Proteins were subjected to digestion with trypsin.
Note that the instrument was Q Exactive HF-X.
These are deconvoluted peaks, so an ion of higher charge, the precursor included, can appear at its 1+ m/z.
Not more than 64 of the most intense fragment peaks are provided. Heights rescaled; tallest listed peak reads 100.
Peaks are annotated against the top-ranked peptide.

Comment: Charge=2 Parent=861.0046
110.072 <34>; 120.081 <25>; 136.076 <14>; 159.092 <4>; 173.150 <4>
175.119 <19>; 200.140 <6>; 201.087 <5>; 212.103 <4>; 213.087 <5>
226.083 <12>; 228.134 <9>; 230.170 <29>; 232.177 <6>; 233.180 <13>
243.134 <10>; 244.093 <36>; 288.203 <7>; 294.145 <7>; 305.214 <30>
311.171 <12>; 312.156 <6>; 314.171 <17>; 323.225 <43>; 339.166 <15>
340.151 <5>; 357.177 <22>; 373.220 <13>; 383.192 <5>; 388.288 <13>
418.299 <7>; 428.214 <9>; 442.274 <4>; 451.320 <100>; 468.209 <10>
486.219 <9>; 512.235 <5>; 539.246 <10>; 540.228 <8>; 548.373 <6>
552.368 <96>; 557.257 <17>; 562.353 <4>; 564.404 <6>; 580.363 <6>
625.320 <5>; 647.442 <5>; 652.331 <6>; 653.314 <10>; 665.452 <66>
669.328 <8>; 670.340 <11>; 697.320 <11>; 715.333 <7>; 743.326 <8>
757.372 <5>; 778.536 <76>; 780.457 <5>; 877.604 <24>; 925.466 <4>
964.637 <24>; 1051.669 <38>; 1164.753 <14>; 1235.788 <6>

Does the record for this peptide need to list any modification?
Yes, list a TMTpro tag on K13.

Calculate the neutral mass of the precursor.
A neutral mass of 1719.995 Da follows from (m/z − 1.00728) × 2.

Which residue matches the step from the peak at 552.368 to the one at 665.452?
Difference 113.084, in line with leucine or isoleucine (L/I) (residue mass 113.084).

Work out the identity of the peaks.
int. NI-CO (200.14) | int. EA (201.09) | b2-H2O (226.08) | int. NI (228.13) | int. IE (243.13) | b2 (244.09) | whole tag (305.21) | int. IEA (314.17) | b3-H2O (339.17) | b3-NH3 (340.15) | b3 (357.18) | int. NIEA (428.21) | y1 (451.32) | b4-H2O (468.21) | b4 (486.22) | b5-H2O (539.25) | b5-NH3 (540.23) | y2 (552.37) | b5 (557.26) | y3-H2O (647.44) | b6-H2O (652.33) | b6-NH3 (653.31) | y3 (665.45) | b6 (670.34) | b7 (757.37) | y4 (778.54) | y5 (877.60) | b9-H2O (925.47) | y6 (964.64) | y7 (1051.67) | y8 (1164.75) | y9 (1235.79)

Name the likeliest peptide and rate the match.
1. ENIEALSSVLLTK(tmtpro)	99%

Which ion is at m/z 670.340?
m/z 670.340 is labelled b6, which refers to the first 6 residues (ENIEAL), charge 1+.